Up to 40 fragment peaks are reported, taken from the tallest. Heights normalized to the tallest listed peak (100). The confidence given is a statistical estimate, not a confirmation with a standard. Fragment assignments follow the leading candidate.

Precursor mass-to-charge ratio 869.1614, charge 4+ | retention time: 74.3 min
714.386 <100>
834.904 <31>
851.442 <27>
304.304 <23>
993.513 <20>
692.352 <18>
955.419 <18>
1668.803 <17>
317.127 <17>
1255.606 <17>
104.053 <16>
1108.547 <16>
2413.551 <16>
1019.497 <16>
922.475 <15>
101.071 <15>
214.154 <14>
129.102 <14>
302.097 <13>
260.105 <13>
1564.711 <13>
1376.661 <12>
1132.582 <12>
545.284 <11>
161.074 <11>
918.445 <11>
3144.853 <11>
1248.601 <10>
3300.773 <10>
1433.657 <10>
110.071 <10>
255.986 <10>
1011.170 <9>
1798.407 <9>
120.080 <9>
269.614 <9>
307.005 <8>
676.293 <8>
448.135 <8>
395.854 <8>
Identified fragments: 714.386 is y6 | 851.442 is y7 +H | 922.475 is y8 +A | 993.513 is y9 +A | 1108.547 is y10 +D | 1255.606 is y11 +F | 1668.803 is y15 | 834.904 is y15(2+) | 545.284 is b5 | 692.352 is b6 +F | 918.445 is b8 +PE | 1019.497 is b9 +T | 1132.582 is b10 +L | 1376.661 is b12 +DE | 1433.657 is b13 +G | 1564.711 is b14 +M | 120.080 is b2-NH3(2+) | 260.105 is int. MQ | 302.097 is int. DEG | 317.127 is int. GMQ | 676.293 is int. PSTQFD | 101.071 is Q immonium | 104.053 is M immonium | 110.071 is H immonium
Match: VRAAM[Oxidation]FPETLDEGMQIPSTQFDAAHPTNVQR
Confidence in the match: very likely
Mods: oxidation on M5
Chemical formula: C149H233N43O49S2
Monoisotopic mass: 3472.6504 Da
Precursor error: -9.7 ppm
Matched intensity: 70%
Bonds covered: 15 of 30
Source protein: Catenin beta-1 (CTNNB1, P35222)
Observed mass: 3472.616 Da
Residues the ladder does not order: V1-M5, P7-E8, D11-E12, Q15-I16, P17-Q20, P26-R31

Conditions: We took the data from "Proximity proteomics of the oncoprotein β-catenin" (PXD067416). Material from Homo sapiens was analysed. Transfected 293T cells were labelled with biotin, lysed in RIPA buffer, and biotinylated proteins were captured on streptavidin beads and digested on-bead with trypsin. Peptides were run on nano-LC C18 (60 min) with Orbitrap Velos Pro data-dependent CID. Digest: trypsin. Run on LTQ Orbitrap Velos, fragmented with HCD.